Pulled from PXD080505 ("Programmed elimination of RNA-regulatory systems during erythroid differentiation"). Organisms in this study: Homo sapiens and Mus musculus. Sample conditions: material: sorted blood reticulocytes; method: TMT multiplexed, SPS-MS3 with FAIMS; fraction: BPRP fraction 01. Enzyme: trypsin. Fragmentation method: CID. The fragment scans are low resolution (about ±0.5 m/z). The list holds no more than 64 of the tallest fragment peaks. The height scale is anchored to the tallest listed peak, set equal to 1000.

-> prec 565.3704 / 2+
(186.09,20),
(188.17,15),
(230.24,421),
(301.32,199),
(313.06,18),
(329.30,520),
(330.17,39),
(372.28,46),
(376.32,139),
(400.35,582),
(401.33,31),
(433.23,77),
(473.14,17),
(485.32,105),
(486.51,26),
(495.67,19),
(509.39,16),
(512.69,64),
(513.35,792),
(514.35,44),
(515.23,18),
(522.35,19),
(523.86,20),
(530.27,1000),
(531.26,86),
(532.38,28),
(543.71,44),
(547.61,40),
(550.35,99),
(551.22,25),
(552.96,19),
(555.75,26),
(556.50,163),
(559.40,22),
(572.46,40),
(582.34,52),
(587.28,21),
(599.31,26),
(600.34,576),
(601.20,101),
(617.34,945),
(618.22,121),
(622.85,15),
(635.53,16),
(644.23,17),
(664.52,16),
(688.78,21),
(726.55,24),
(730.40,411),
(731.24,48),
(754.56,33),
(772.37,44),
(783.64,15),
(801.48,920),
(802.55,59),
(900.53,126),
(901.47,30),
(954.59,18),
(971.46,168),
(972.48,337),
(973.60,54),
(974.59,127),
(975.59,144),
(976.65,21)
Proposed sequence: [TMT6plex]-VAISPGK[TMT6plex]
Reliability: 0.99
Next best: none
PTMs: a TMT 6/10/11-plex tag on the N-terminus and a TMT 6/10/11-plex tag on K7
Chemical formula: C46[13C]8H94N10[15N]2O13
Cleavages seen: 6 of 6
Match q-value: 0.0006
Source protein: Protein mono-ADP-ribosyltransferase PARP14 (Parp14, Q2EMV9)
Species: Mus musculus
Order not fixed by the main ion series: none
Peak annotations:
  301.32 a1
  329.30 b1
  372.28 a2
  376.32 y1
  400.35 b2
  433.23 y2
  485.32 a3
  513.35 b3
  514.35 b3 iso1
  530.27 y3
  531.26 y3 iso1
  556.50 parent-H2O^2+
  572.46 a4
  582.34 b4-H2O
  599.31 y4-H2O
  600.34 b4
  601.20 b4 iso1
  617.34 y4
  618.22 y4 iso1
  730.40 y5
  731.24 y5 iso1
  754.56 b6
  801.48 y6
  802.55 y6 iso1